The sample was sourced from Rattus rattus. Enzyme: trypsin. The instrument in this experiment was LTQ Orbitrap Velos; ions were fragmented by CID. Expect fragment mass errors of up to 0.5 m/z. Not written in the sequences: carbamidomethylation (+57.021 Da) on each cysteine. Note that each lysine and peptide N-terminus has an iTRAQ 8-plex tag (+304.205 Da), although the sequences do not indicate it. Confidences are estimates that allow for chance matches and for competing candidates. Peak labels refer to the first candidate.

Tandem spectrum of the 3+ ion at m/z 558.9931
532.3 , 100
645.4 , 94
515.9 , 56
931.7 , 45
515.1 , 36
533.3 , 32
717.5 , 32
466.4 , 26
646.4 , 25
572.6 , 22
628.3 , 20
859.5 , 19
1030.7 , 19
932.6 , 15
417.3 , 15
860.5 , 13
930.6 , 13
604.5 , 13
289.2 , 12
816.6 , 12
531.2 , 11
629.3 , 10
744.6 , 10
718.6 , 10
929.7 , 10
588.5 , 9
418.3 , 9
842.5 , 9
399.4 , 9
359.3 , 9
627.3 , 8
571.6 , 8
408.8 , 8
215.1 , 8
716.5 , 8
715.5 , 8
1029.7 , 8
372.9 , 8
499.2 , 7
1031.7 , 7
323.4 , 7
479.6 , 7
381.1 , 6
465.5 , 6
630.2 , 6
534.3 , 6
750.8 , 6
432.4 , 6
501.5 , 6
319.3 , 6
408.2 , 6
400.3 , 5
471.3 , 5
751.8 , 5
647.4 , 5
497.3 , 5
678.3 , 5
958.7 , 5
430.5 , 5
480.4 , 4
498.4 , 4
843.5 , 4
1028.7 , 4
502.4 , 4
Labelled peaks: 372.9 is y5^2; 515.1 is y8^2; 628.3 is b3-H2O; 629.3 is b3-H2O M+1; 717.5 is a4; 744.6 is y5; 842.5 is b5-H2O; 843.5 is b5-H2O M+1; 930.6 is y7; 931.7 is b6; 932.6 is b6 M+1; 1029.7 is y8
Leading candidate: IIDVDALRFH[Oxidation]R [0.55]
Measured neutral mass: 1673.957 Da